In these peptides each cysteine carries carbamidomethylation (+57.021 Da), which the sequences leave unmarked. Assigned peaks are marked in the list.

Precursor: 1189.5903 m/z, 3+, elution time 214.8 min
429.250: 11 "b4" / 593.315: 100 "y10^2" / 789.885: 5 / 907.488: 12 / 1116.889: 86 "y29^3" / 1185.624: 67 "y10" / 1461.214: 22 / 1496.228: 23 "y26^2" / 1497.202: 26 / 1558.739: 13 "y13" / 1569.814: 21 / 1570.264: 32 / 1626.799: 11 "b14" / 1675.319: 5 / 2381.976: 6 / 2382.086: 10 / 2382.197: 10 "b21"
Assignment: FAPLFATTDEDRVYLGLVEEDPHQTYIEAVK
Posterior probability: 60%

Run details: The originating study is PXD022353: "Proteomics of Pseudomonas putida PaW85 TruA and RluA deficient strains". Species of origin: Pseudomonas putida KT2440. The enzyme used for digestion was trypsin. Mass spectrometer used: LTQ Orbitrap XL.